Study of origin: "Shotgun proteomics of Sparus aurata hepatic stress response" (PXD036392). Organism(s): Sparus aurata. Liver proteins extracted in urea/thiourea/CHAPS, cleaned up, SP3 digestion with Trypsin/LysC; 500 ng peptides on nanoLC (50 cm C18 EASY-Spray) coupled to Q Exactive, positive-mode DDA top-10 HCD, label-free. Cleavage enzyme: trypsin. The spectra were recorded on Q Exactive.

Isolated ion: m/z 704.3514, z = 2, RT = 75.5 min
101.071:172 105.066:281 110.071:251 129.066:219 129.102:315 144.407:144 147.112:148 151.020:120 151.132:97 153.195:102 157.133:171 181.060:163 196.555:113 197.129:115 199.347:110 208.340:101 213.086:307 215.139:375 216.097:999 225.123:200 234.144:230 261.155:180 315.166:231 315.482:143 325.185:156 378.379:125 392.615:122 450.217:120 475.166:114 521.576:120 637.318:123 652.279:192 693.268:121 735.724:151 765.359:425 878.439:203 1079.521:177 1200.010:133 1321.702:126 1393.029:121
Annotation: 147.11 is y1 +K, 234.14 is y2 +S, 450.22 is y4 +TD, 652.28 is y6 +SD, 765.36 is y7 +L, 878.44 is y8 +I, 1079.52 is y10 +SN, 216.10 is b2 +SQ, 129.10 is y1-H2O, 315.17 is internal LSN, 101.07 is immonium Q
Ranking: {"SQLSNILSDTDSK": 0.99}
Mods: none; Theoretical neutral mass: 1406.6889 Da; Precursor mass error: -0.5 ppm; Share of listed intensity explained: 41%; Backbone bonds with an ion: 8 of 12; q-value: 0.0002; Organism: Sparus aurata; Observed mass: 1406.688 Da